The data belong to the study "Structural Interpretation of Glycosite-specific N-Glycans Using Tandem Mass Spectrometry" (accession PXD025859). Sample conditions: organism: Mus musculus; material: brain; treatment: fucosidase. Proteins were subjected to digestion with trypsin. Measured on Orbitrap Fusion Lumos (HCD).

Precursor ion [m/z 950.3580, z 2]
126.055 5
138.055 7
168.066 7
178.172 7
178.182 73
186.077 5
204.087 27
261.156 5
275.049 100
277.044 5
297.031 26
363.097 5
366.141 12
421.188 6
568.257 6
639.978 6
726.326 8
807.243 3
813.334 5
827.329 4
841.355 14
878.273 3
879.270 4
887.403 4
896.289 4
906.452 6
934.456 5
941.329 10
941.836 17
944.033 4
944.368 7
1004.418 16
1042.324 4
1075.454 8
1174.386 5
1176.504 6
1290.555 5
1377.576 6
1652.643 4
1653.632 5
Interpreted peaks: {"261.156": "y_2", "363.097": "b_3", "421.188": "y_3", "568.257": "y_4", "726.326": "y_6", "807.243": "b_7-H2O", "841.355": "y_7", "878.273": "b_8-H2O", "879.270": "b_8-NH3", "896.289": "b_8", "941.836": "precursor-NH3^2", "1004.418": "y_8", "1042.324": "b_9-NH3", "1075.454": "y_9", "1174.386": "b_10", "1176.504": "y_10", "1290.555": "y_11", "1377.576": "y_12", "1652.643": "y_14", "1653.632": "y_14 iso1"}
Likeliest peptide: SC(cam)DC(cam)SNTAYDGTFC(cam)NK - 99%
PTMs: carbamidomethylation on C2, carbamidomethylation on C4 and carbamidomethylation on C14
Molecular formula: C74H110N22O31S3
Measured neutral mass: 1898.701 Da